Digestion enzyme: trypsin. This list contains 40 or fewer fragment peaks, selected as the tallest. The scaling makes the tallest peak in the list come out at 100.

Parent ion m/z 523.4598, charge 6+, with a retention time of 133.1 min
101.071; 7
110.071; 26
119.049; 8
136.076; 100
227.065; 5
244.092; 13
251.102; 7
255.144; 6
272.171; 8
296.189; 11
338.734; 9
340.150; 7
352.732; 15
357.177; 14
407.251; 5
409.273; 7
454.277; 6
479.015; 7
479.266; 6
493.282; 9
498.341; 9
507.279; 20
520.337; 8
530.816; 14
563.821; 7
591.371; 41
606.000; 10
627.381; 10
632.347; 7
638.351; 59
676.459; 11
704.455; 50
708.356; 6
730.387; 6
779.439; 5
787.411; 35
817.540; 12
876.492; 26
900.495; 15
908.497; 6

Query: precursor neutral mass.
3134.715 Da, from (m/z − 1.00728) × 6.

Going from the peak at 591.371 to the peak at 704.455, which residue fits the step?
Between the peaks lies a gap of 113.084, matching leucine or isoleucine (L/I), for which the residue mass is 113.084.

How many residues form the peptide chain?
26 residues.

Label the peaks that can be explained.
y2 +PR = 272.171, y4 +LL = 498.341, y5 +E = 627.381, y6 +C(+57.02) = 787.411, y7 +L = 900.495, y12++ = 730.387, y15++ +SLR = 908.497, y15+++ = 606.000, y16+++ +P = 638.351, b3 +RHI = 407.251, b4 +L = 520.337, b5 +A = 591.371, b5++ = 296.189, b6 +I = 704.455, b6++ = 352.732, b7 +L = 817.540, b7++ = 409.273, b9++ +QD = 530.816, y2-NH3 = 255.144, a6 = 676.459, internal QD = 244.092, internal LQD = 357.177, internal PSLR = 454.277, imm. Q = 101.071, imm. H = 110.071, imm. Y = 136.076

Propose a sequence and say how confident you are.
RHILAILQDYPSLRPPIDHLC(+57.02)ELLPR
Conf.: 0.99

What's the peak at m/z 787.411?
The ion y6 gives the peak at m/z 787.411; it corresponds to the last 6 residues (CELLPR), charge 1+.